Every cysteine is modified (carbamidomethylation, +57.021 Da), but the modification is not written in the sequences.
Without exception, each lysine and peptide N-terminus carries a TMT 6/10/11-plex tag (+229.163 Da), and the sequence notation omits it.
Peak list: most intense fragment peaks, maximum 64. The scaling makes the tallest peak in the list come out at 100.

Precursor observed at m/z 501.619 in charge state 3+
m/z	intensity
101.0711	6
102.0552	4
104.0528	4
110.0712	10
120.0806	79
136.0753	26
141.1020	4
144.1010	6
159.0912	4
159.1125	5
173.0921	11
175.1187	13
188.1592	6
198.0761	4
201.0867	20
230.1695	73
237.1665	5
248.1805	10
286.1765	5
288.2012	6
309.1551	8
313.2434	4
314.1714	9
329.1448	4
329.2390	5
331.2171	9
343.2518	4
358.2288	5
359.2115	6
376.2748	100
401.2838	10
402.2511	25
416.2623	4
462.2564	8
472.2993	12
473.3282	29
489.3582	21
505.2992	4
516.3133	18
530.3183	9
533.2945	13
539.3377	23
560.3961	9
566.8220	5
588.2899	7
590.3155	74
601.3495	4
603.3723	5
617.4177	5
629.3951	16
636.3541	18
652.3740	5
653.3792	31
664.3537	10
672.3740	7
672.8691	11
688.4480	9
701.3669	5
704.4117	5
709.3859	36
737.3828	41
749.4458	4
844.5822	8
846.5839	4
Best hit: TMAGFINYK (0.99)
Modifications: only the fixed ones
Monoisotopic mass: 1501.8369 Da
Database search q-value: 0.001
From protein: Trafficking protein particle complex subunit 11 (TRAPPC11, Q5ZI89)
Residues: 269-277
Order taken from the database: none
Peaks accounted for: 376.27: y1; 120.08: imm(F); 590.32: b4; 230.17: whole tag; 737.38: b5; 709.39: a5; 653.38: y3; 136.08: imm(Y); 539.34: y2; 636.35: y3-NH3; 533.29: b3; 331.22: b1; 462.26: b2; 505.30: a3; 104.05: imm(M)

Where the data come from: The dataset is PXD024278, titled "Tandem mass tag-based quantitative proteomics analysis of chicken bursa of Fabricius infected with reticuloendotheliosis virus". Species sampled: Gallus gallus. Sample details: strain: specific-pathogen-free chicken; material: bursa of Fabricius; fraction: 5. Protein digestion was performed with trypsin. Instrument: Q Exactive Plus (fragmentation by HCD).